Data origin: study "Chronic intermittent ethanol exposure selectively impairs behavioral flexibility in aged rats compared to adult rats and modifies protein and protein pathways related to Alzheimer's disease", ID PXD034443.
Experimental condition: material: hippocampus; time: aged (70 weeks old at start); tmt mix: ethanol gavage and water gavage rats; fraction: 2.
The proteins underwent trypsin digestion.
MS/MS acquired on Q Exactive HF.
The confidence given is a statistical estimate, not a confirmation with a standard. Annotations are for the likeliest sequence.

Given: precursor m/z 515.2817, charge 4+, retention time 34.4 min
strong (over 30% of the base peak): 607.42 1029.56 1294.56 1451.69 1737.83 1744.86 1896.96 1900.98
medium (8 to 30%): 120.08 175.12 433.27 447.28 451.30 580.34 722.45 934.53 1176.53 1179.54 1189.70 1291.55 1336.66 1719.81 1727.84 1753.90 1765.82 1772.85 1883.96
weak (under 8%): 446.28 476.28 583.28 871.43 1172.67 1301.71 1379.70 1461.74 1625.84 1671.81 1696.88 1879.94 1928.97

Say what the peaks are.
y1 = 175.12 | y2 = 607.42 | y3 = 722.45 | y5 = 934.53 | y7 = 1189.70 | y10 = 1625.84 | y11 = 1696.88 | b2 = 433.27 | b3 = 580.34 | b9 = 1336.66 | b10 = 1451.69 | y7-NH3 = 1172.67 | y8-NH3 = 1301.71 | y9-NH3 = 1461.74 | precursor++ = 1029.56 | immonium F = 120.08

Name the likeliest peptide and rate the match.
- [TMTpro]-GAFC[Carbamidomethyl]EVRPDDK[TMTpro]R (99%)

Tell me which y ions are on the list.
y1, y2, y3, y5, y7, y10 and y11.